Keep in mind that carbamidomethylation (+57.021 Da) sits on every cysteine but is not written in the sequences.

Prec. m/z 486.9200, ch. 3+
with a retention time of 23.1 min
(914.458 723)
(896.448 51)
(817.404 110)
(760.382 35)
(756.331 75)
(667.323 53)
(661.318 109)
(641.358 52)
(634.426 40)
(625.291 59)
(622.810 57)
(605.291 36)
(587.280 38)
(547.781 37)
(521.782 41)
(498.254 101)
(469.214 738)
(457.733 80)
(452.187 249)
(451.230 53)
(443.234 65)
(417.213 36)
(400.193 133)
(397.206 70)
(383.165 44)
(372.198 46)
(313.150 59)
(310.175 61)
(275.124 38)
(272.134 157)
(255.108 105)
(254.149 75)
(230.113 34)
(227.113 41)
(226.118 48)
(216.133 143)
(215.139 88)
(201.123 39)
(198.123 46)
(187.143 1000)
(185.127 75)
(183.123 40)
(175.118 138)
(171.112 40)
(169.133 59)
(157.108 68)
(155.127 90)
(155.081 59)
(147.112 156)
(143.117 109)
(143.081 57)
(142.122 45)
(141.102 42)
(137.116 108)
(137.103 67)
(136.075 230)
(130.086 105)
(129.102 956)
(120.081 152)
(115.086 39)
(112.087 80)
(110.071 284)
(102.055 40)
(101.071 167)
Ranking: {"TLDSKPGVYTSYK": "99%"}
PTMs: none
Precursor error: -1.4 ppm
Cleavages seen: 10 of 12
Neutral mass: 1457.738 Da
Residues the ladder does not order: T1-L2, D3-S4
Peak identities: 129.102 [y1-H2O+] | 130.086 [y1-NH3+] | 136.075 [imm Y] | 147.112 [y1+] | 187.143 [a2+] | 215.139 [b2+] | 254.149 [PGV internal] | 310.175 [y2+] | 397.206 [y3+] | 417.213 [PGVY internal] | 457.733 [y8++] | 498.254 [y4+] | 521.782 [y9++] | 605.291 [PGVYTS internal] | 622.810 [y11++] | 661.318 [y5+] | 760.382 [y6+] | 817.404 [y7+] | 896.448 [y8-H2O+] | 914.458 [y8+]

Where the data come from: The origin of the sample is Homo sapiens. Protease: trypsin. How were the ions fragmented? By HCD.